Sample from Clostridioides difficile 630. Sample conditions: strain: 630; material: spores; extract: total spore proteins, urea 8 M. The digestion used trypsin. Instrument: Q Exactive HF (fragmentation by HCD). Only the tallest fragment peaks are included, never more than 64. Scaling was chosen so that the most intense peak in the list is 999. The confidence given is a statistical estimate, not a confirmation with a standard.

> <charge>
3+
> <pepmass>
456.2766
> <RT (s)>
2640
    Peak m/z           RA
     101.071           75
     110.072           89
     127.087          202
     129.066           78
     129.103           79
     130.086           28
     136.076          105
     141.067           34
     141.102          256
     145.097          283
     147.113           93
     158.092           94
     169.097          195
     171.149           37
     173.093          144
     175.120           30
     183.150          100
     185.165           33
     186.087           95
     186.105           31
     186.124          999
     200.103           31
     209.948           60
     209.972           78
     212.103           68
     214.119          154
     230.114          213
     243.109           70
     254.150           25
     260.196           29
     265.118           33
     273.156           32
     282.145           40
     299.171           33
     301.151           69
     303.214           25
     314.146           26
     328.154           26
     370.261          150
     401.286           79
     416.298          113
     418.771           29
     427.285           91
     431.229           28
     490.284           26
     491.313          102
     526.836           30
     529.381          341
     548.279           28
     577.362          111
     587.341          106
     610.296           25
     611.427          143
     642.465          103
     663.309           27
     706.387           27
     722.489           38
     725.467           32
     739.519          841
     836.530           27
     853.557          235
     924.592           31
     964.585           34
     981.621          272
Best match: NVTAGANPILLRK 0.99
PTMs: none | Theoretical neutral mass: 1365.8092 Da | Error: -0.9 ppm | Bond coverage: 11 of 12 | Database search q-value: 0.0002 | From protein: Chaperonin GroEL (groEL, Q18CT5) | Residues: 105-117 | Neutral mass: 1365.808 Da
Identified fragments: 101.071 [internal AG-28], 129.066 [internal AG], 129.103 [y1-18], 130.086 [y1-17], 145.097 [internal TA-28], 147.113 [y1], 158.092 [internal AN-28], 173.093 [internal TA], 186.087 [internal AN], 186.124 [a2], 200.103 [internal AGA], 212.103 [internal NP], 214.119 [b2], 230.114 [internal TAG], 243.109 [internal GAN], 301.151 [internal TAGA], 303.214 [y2], 314.146 [internal AGAN], 370.261 [y6(2+)], 416.298 [y3], 418.771 [y7-17(2+)], 427.285 [y7(2+)], 491.313 [y9(2+)], 526.836 [y10(2+)], 529.381 [y4], 577.362 [y11(2+)], 610.296 [b7-18], 642.465 [y5], 722.489 [y6-17], 739.519 [y6], 836.530 [y7-17], 853.557 [y7], 924.592 [y8], 964.585 [y9-17], 981.621 [y9]